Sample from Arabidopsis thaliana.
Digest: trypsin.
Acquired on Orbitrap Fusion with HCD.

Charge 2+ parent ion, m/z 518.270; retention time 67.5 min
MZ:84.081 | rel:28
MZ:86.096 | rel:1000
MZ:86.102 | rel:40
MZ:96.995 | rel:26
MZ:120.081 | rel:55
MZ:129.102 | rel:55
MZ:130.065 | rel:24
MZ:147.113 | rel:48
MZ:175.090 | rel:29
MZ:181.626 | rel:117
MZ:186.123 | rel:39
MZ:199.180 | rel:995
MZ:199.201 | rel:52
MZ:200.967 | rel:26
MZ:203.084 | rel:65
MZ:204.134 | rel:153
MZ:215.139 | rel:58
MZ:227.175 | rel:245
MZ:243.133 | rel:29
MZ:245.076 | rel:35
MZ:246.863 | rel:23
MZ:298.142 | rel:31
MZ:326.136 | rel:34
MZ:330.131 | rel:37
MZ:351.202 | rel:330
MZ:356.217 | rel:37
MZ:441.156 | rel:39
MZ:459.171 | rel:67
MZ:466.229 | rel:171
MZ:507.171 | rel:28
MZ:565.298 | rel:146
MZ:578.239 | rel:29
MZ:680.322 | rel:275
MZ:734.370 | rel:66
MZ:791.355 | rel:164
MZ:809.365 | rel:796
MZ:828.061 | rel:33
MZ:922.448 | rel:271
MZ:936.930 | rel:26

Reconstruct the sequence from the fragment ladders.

The 2+ precursor at m/z 518.270 corresponds to a neutral mass of 1034.525 Da.

Reading from the C-terminal end, the y series starts at water plus a proton (19.018):
y1 147.113: +128.095 = K
y2 204.134: +57.021 = G
y3 351.202: +147.068 = F
y4 466.229: +115.027 = D
y5 565.298: +99.069 = V
y6 680.322: +115.024 = D
y7 809.365: +129.043 = E
y8 922.448: +113.083 = L/I
Interval from the last y ion to the full peptide (MH+): 113.08 = L/I

The b-ion series, read from the N-terminus, with a start of 1.007 (one proton):
b2 227.175: +226.168 = maybe L/I + L/I
b3 356.217: +129.042 = E

Calculated mass 1034.528 Da; matched peptide LLEDVDFGK. Caveat: nothing in these steps tells L from I.

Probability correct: 0.99
Peaks accounted for: Imm-K-NH3 (84.081), Imm-L/I (86.096), Imm-F (120.081), y1-H2O (129.102), y1 (147.113), y2-H2O (186.123), a2 (199.180), y2 (204.134), internal LE-CO (215.139), b2 (227.175), internal LE (243.133), internal ED (245.076), internal DVD (330.131), y3 (351.202), b3 (356.217), internal EDVD (459.171), y4 (466.229), y5 (565.298), y6 (680.322), y7-H2O (791.355), y7 (809.365), y8 (922.448)